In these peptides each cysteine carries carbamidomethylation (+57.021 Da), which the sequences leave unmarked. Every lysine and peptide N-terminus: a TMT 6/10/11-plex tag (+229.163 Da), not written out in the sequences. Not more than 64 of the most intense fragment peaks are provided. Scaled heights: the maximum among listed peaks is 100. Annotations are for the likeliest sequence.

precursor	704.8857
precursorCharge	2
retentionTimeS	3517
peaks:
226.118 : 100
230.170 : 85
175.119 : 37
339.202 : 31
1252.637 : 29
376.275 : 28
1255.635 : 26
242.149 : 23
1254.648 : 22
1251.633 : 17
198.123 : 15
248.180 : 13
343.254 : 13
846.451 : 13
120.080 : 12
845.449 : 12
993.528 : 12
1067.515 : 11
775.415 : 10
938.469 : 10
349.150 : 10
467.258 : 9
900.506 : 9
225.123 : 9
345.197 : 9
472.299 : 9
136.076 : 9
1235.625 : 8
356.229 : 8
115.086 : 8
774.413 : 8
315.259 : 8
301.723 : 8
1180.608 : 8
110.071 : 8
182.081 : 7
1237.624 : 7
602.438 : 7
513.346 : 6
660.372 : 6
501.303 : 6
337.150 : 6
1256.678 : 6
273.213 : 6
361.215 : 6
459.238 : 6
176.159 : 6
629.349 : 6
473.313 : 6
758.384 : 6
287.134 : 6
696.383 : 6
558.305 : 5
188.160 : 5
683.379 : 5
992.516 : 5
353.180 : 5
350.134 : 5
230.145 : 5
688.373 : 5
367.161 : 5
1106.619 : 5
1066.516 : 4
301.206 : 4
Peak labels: 175.119 = y1, 1066.516 = y9, 343.254 = b1, 472.299 = b2, 660.372 = b4, 774.413 = b5, 845.449 = b6, 992.516 = b7, 287.134 = y2-NH3, 315.259 = a1, 696.383 = precursor-NH3(2+), 120.080 = immonium F, 230.170 = whole tag, 846.451 = b6 13C
Assignment: LESTNAFLER
Match confidence: 99%
Alternative assignments: -
PTMs: only the fixed ones | Elemental formula: C59[13C]4H102N15[15N]O20 | Monoisotopic mass: 1407.7561 Da | Precursor error: +0.5 ppm | Share of listed intensity explained: 28% | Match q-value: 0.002 | Precursor neutral mass: 1407.757 Da | Order taken from the database: S3-T4, L8-E9

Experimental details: The study covers Homo sapiens and Mus musculus. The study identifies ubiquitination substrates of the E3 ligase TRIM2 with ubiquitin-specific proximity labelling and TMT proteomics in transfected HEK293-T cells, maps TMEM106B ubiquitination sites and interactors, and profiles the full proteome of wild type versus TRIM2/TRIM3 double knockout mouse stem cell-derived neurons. Recorded for this sample: method: TMT isobaric labelling, high pH reversed-phase fractionation, nanoLC-MS/MS DDA; fraction: fraction 11. The enzyme used for digestion was trypsin. MS2 fragmentation method: HCD.